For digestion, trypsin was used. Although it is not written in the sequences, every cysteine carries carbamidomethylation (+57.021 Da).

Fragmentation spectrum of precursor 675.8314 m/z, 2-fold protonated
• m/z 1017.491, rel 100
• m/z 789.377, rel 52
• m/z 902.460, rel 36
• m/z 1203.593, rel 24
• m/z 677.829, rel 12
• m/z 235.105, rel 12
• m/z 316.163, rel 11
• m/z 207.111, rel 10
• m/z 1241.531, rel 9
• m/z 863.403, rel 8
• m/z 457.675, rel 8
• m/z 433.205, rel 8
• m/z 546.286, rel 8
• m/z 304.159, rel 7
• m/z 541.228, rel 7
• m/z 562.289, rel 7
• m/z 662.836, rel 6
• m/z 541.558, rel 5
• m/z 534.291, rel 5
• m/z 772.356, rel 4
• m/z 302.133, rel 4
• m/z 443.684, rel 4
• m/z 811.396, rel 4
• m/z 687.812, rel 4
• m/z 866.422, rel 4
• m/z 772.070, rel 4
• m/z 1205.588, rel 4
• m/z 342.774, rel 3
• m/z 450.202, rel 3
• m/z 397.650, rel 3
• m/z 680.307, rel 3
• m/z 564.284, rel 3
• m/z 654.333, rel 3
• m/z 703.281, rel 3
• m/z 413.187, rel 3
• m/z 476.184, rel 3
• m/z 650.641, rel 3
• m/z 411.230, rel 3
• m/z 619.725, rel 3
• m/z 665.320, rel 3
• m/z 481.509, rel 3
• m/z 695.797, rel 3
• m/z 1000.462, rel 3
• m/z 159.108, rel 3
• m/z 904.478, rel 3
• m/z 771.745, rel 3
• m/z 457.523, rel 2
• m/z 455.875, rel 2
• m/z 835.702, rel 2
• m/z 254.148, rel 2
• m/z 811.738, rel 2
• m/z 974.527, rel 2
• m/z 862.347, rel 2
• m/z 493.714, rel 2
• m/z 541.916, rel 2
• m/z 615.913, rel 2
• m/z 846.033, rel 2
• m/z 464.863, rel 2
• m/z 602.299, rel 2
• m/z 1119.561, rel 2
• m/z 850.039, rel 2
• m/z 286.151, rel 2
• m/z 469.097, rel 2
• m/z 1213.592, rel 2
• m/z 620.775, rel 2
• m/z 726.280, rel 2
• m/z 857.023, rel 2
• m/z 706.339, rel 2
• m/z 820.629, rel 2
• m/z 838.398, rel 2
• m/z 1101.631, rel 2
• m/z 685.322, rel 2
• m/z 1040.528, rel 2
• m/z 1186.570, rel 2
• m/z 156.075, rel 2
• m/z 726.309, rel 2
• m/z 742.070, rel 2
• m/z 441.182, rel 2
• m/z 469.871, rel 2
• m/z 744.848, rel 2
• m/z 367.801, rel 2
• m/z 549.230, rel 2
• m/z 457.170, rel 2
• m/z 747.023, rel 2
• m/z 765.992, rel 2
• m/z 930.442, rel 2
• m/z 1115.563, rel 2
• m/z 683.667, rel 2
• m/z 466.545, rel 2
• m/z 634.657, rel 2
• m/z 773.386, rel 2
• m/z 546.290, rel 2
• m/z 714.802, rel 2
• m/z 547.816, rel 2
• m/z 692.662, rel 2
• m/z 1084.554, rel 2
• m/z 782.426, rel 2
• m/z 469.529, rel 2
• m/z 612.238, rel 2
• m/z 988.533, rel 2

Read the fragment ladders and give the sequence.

Precursor m/z 675.8314, charge 2+, neutral mass 1349.648 Da.

y ions, from the C-terminus, starting at water plus a proton (19.018):
y2 304.159: +285.141 = a gap that may be E + R, or V + W (this step gives no order)
y3 433.205: +129.046 = E
y4 546.290: +113.085 = L/I
y6 789.377: +243.087 = a gap that may be D + Q, or E + N, or G + W (this step gives no order)
y7 902.460: +113.083 = L/I
y8 1017.491: +115.031 = D
y10 1203.593: +186.102 = a gap that may be S + V (this step gives no order)
Beyond the last y ion, up to the whole peptide (MH+): 147.06 = F

With a proton (1.007) as the starting point, the b ladder from the N-terminus reads:
b2 235.105: +234.098 = a gap that may be A + Y, or F + S, or H + P (this step gives no order)
b? 562.289: +327.184 = an unresolved gap

From b 235.105, y 1203.593 and the neutral mass: 87.04 = S
From b 235.105, y 1017.491 and the neutral mass: 99.07 = V

Reading, N- to C-terminus: FSVDL<gap 243.087>LE<gap 285.141> (unresolved stretches are given as masses). L is written for L/I.

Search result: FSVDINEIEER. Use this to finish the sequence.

243.087 Da is NE, whose residues add up to 243.086.
285.141 Da is ER, whose residues add up to 285.144.
Total: 1349.646 Da calculated, 1349.648 Da from the precursor.

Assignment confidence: 0.99
Assigned peaks: 1017.491 is y8 | 789.377 is y6 | 902.460 is y7 | 1203.593 is y10 | 235.105 is b2 | 316.163 is b3-18 | 207.111 is a2 | 433.205 is y3 | 304.159 is y2 | 562.289 is b5 | 534.291 is a5 | 772.356 is y6-17 | 1000.462 is y8-17 | 602.299 is y10^2 | 286.151 is y2-18 | 1186.570 is y10-17 | 546.290 is y4